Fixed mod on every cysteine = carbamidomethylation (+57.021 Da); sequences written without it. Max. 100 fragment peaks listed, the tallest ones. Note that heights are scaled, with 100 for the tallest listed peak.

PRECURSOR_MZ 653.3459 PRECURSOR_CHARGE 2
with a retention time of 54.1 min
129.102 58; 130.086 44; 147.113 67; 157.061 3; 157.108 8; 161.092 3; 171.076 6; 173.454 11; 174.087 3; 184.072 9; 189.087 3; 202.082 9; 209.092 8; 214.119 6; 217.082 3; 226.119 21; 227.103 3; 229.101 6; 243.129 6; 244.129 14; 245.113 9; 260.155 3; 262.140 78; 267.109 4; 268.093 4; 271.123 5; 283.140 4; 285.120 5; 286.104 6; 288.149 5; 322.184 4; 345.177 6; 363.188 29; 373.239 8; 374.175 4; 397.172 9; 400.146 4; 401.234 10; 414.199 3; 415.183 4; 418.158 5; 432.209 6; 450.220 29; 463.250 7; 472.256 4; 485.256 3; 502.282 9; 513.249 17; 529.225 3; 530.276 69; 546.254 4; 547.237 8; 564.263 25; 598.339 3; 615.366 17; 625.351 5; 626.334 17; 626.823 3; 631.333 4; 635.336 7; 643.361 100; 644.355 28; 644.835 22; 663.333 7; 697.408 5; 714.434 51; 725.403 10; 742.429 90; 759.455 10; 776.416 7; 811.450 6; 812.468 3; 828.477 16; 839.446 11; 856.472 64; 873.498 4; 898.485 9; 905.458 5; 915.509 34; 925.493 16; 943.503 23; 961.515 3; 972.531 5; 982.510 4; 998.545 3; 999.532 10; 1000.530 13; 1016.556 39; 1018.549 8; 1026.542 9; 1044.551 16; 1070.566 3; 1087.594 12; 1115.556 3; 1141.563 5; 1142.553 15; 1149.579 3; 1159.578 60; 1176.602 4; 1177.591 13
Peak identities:
  147.11 y1
  262.14 y2
  363.19 y3
  450.22 y4
  564.26 y5
  663.33 y6
  776.42 y7
  905.46 y8
  1018.55 y9
  1149.58 y10
  288.15 b2
  401.23 b3
  530.28 b4
  643.36 b5
  322.18 b5^2
  742.43 b6
  856.47 b7
  943.50 b8
  472.26 b8^2
  1044.55 b9
  1159.58 b10
  129.10 y1-H2O
  130.09 y1-NH3
  244.13 y2-H2O
  245.11 y2-NH3
  345.18 y3-H2O
  432.21 y4-H2O
  546.25 y5-H2O
  547.24 y5-NH3
  1000.53 y9-H2O
  271.12 b2-NH3
  513.25 b4-NH3
  625.35 b5-H2O
  626.33 b5-NH3
  725.40 b6-NH3
  839.45 b7-NH3
  925.49 b8-H2O
  463.25 b8-H2O^2
  1026.54 b9-H2O
  1141.56 b10-H2O
  1142.55 b10-NH3
  260.16 a2
  373.24 a3
  502.28 a4
  615.37 a5
  714.43 a6
  828.48 a7
  915.51 a8
  1016.56 a9
  644.84 p-NH3^2
  161.09 int(ST-CO)
  171.08 int(ST-H2O)
  174.09 int(NS-CO)
  184.07 int(NS-H2O)
  189.09 int(ST)
  202.08 int(NS)
  214.12 int(VN)
  217.08 int(TD)
  374.18 int(MIE)
  418.16 int(NSTD)
Plausible peptides: {"RMIELVNSTDK": "99%"}
Formula: C54H96N16O19S; Theoretical neutral mass: 1304.6758 Da; Precursor mass error: +1.1 ppm; Explained intensity: 83%; Bonds covered: 10 of 10; Measured neutral mass: 1304.677 Da; Order not fixed by the main ion series: none

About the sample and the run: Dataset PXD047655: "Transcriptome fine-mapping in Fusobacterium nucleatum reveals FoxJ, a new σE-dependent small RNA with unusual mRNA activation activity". Organism of origin: Fusobacterium nucleatum subsp. nucleatum ATCC 23726. Sample conditions: strain: ATCC 23726; material: cells; genome: NZ_CP028109.1. The digesting enzyme was trypsin. Peptides were fragmented with HCD and the spectra were recorded on Orbitrap Fusion.